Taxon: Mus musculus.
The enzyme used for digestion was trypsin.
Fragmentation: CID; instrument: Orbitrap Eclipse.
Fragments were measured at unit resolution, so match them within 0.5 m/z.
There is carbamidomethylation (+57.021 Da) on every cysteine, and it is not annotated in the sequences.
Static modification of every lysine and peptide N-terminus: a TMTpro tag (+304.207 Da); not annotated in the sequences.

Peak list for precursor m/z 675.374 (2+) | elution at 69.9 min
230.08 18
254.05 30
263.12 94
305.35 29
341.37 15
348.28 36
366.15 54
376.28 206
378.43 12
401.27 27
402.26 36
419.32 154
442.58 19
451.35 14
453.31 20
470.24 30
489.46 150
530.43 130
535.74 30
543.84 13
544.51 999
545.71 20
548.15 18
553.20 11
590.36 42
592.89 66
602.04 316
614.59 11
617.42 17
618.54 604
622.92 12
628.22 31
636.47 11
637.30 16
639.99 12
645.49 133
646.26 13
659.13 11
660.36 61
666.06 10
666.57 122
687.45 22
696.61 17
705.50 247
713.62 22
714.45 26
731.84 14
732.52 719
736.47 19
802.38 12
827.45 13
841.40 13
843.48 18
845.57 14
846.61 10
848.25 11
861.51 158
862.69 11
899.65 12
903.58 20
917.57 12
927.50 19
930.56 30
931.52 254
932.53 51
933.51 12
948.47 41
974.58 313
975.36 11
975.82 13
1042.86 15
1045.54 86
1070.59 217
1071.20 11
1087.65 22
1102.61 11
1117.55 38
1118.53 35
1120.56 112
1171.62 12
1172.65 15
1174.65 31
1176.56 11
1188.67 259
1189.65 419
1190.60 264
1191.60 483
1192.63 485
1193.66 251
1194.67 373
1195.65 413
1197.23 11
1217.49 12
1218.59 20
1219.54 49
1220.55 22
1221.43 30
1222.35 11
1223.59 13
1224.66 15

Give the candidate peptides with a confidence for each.
ALESPERPF
Match probability: 0.99

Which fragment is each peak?
263.12 (y2), 419.32 (y3), 645.49 (y5), 732.52 (y6), 861.51 (y7), 974.58 (y8), 376.28 (b1), 489.46 (b2), 618.54 (b3), 705.50 (b4), 931.52 (b6), 1087.65 (b7), 544.51 (b7++), 401.27 (y3-H2O), 402.26 (y3-NH3), 530.43 (y4-H2O), 714.45 (y6-H2O), 687.45 (b4-H2O), 1070.59 (b7-NH3), 348.28 (a1), 590.36 (a3), 666.57 (precursor-H2O++), 862.69 (y7 M+1), 932.53 (b6 M+1)

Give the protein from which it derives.
Phosphoglycerate kinase 1 (Pgk1, P09411), residues 200 to 208.

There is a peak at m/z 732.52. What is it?
Ion: y6. m/z: 732.52. Corresponds to the last 6 residues (SPERPF), charge 1+.

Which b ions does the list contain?
b1, b2, b3, b4, b6 and b7.